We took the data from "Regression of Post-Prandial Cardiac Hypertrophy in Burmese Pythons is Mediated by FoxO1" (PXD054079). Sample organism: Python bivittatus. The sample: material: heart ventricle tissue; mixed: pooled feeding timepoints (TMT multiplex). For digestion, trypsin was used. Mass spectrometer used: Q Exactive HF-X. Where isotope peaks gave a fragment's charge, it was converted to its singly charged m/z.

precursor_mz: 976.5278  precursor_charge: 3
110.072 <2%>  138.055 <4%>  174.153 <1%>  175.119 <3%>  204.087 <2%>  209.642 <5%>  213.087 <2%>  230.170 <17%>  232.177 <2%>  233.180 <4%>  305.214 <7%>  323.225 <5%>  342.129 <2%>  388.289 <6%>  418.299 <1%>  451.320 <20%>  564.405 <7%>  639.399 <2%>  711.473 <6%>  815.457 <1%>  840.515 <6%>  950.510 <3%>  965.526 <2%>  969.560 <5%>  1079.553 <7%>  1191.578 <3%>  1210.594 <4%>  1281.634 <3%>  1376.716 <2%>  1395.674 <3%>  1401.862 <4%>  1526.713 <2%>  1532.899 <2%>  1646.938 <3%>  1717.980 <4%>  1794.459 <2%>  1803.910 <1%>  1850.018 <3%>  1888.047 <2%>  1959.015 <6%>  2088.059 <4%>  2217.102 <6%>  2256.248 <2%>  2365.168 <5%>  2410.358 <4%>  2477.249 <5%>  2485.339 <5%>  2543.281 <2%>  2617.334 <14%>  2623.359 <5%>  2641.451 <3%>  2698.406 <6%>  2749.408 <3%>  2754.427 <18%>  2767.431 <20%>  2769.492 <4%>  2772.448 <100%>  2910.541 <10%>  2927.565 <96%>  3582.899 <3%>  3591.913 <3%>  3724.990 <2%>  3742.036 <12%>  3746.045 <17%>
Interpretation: SAETEK[+304.2071]EMANMK[+304.2071]EEFLK[+304.2071]
Confidence: 99%
Mods: a TMTpro tag on K6, a TMTpro tag on K12 and a TMTpro tag on K17
Calculated mass: 2926.5602 Da
Mass error: +0.5 ppm
Cleavages seen: 13 of 16
Species: Python bivittatus
Measured neutral mass: 2926.562 Da
Residues the ladder does not order: S1-A2, E3-E5
Peak identities:
2927.565,precursor+
451.320,y1+
305.214,tag ion
1079.553,b7+
564.405,y2+
1959.015,b12+
2217.102,b14+
711.473,y3+
840.515,y4+
2477.249,b16+
969.560,y5+
1401.862,y6+
2088.059,b13+
1717.980,y9+
2769.492,y15+
2410.358,y12+
1210.594,b8+
1395.674,b10+
1281.634,b9+
950.510,b6+
1646.938,y8+
1526.713,b11+
1532.899,y7+
815.457,y8-NH3++